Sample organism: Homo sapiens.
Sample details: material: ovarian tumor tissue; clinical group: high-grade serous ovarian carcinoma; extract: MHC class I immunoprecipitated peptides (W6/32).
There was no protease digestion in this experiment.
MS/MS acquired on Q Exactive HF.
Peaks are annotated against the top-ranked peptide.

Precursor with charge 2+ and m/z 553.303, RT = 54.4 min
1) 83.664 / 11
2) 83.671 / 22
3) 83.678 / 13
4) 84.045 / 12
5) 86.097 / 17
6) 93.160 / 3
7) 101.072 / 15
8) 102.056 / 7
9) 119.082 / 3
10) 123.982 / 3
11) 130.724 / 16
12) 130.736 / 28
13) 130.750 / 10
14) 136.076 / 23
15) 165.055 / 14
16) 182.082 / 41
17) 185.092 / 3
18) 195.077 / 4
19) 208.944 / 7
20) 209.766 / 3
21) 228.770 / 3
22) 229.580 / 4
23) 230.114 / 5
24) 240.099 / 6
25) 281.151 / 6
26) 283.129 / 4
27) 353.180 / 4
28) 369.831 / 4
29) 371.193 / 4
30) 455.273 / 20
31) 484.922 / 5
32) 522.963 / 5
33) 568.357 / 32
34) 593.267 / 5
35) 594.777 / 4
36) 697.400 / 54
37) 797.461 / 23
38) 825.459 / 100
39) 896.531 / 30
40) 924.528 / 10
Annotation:
m/z 182.082: y1 +Y
m/z 281.151: y2 +V
m/z 455.273: b4
m/z 568.357: b5 +L
m/z 697.400: b6 +E
m/z 825.459: b7 +Q
m/z 924.528: b8 +V
m/z 797.461: a7
m/z 896.531: a8
m/z 353.180: internal QLE-H2O
m/z 371.193: internal QLE
m/z 84.045: imm E-H2O
m/z 86.097: imm L/I
m/z 101.072: imm Q
m/z 102.056: imm E
m/z 136.076: imm Y
Best match: RVAQLEQVY
Match confidence: 0.99
Elemental formula: C49H80N14O15 | Intensity explained: 68% | Bond coverage: 5 of 8 | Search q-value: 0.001 | Species: Homo sapiens